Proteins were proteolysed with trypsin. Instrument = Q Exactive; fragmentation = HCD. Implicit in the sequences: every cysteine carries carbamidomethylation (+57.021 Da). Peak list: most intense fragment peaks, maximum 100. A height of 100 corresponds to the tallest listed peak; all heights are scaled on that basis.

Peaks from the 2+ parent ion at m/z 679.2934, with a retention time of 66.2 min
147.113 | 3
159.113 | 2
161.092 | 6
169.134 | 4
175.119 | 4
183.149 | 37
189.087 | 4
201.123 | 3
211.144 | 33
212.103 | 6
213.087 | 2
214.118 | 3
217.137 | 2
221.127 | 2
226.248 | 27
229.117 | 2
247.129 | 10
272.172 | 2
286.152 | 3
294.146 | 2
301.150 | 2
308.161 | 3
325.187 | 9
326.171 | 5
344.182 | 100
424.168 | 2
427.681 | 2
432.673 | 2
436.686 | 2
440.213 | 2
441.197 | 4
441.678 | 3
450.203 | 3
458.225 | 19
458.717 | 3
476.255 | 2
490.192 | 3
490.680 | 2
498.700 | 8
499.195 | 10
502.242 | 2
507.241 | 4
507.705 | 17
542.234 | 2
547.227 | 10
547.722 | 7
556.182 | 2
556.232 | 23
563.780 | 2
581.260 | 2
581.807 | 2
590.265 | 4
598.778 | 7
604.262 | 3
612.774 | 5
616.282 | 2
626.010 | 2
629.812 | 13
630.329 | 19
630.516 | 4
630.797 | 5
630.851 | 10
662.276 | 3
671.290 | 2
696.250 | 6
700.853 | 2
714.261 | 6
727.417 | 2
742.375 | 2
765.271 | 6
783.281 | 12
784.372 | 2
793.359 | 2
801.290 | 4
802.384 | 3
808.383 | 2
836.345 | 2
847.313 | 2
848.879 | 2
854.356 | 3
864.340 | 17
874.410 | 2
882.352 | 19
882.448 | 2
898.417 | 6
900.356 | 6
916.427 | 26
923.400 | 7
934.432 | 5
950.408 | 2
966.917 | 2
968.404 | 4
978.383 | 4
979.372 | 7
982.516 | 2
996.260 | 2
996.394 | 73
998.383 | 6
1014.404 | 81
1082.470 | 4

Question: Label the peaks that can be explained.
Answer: {"internal PL-CO": 183.149, "internal PL": 211.144, "internal NP": 212.103, "internal VN": 214.118, "y2-H2O": 229.117, "y2": 247.129, "b2": 286.152, "internal NSV": 301.150, "internal NPL": 325.187, "y3-H2O": 326.171, "y3": 344.182, "y4-H2O": 440.213, "y4-NH3": 441.197, "b7-H2O++": 441.678, "y4": 458.225, "b8-H3PO4++": 458.717, "b8-H2O++": 498.700, "b8-NH3++": 499.195, "b4-H3PO4": 502.242, "b9-H3PO4++": 507.241, "b8++": 507.705, "b9-H2O++": 547.227, "b9-NH3++": 547.722, "b9++": 556.232, "b10-H3PO4++": 563.780, "b10-NH3++": 604.262, "b10++": 612.774, "b5-H3PO4": 616.282, "b5-H2O": 696.250, "b5": 714.261, "b6-H2O": 783.281, "b6": 801.290, "b7-H3PO4": 802.384, "b7-H2O": 882.352, "b7": 900.356, "b8-H3PO4": 916.427, "b8-H2O": 996.394, "b8": 1014.404}

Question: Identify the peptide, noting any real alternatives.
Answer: ERS(ph)FNSVNPLD
ID confidence: 99%

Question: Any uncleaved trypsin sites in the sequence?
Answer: Number missed: 1, directly after R2.

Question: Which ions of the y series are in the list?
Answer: y2, y3 and y4.